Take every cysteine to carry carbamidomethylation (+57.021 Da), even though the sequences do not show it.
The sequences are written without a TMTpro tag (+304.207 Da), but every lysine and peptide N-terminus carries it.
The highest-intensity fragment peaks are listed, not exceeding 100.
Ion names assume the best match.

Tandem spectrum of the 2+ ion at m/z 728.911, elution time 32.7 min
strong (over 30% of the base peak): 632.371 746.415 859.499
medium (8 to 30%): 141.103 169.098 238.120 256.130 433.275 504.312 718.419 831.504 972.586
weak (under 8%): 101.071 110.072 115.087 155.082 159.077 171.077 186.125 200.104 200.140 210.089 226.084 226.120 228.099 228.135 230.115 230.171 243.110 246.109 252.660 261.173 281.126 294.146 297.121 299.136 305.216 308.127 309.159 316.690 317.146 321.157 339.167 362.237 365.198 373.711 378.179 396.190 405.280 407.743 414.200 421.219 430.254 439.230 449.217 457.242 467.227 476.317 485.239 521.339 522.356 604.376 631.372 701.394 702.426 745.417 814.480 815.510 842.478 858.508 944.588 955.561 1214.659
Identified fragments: 522.356 y2 +AK | 433.275 b1 +Q | 504.312 b2 +A | 632.371 b3 +Q | 405.280 a1 | 476.317 a2 | 604.376 a3 | 101.071 immonium Q | 305.216 cleaved tag
ID: QAQGDMAK
Conf.: 80%
Neutral mass: 1455.807 Da

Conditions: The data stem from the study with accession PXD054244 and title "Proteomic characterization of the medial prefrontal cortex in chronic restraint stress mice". This sample is of Mus musculus origin. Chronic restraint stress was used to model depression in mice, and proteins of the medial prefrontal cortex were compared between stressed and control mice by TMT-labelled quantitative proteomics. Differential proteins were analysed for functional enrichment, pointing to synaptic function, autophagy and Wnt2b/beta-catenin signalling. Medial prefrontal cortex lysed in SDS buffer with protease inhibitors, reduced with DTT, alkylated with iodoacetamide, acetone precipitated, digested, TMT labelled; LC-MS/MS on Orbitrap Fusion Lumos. Conditions of this sample: material: medial prefrontal cortex. Digested with trypsin. Instrument of acquisition: Orbitrap Fusion Lumos.